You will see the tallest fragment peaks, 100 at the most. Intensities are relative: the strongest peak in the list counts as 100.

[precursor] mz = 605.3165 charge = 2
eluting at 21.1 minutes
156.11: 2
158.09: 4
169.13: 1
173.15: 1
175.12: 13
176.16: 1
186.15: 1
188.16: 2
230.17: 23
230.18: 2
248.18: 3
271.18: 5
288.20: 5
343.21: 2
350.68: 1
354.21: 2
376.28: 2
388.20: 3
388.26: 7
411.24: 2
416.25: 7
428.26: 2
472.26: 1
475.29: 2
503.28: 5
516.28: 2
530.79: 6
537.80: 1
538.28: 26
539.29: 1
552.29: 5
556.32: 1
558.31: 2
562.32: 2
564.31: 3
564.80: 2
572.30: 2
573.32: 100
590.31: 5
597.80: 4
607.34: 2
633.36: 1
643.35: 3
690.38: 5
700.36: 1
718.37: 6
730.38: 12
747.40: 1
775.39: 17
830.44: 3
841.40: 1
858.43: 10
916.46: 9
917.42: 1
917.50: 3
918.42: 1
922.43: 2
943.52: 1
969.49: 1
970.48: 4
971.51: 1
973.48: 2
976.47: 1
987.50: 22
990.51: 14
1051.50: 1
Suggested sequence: [TMT6plex]-WSSQGM[Oxidation]LR (firm, 99%)
Modified residues: a TMT 6/10/11-plex tag on the N-terminus and oxidation on M6; Chemical formula: C49[13C]4H85N14[15N]O15S; Backbone bonds with an ion: 7 of 7; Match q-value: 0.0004; Measured neutral mass: 1208.618 Da; Residues whose order the peaks leave open: none
Identified fragments: y1-NH3 = 158.09, y1 = 175.12, cleaved tag = 230.17, y2-NH3 = 271.18, y2 = 288.20, a1 = 388.26, b1 = 416.25, y4-CH4SO = 428.26, a2 = 475.29, b2 = 503.28, y5-CH4SO = 556.32, a3 = 562.32, b3-H2O = 572.30, precursor-CH4SO²⁺ = 573.32, b3 = 590.31, y6-CH4SO = 643.35, a4 = 690.38, b4-H2O = 700.36, b4 = 718.37, y7-CH4SO = 730.38, a5 = 747.40, b5 = 775.39, b6-CH4SO = 858.43, b6 = 922.43, b7-CH4SO = 971.51

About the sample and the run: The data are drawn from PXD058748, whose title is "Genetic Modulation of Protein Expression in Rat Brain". This sample is of Rattus norvegicus origin. Conditions of this sample: material: whole brain. Peptides were generated by digestion with trypsin. Peptides were fragmented with HCD and the spectra were recorded on Orbitrap Fusion.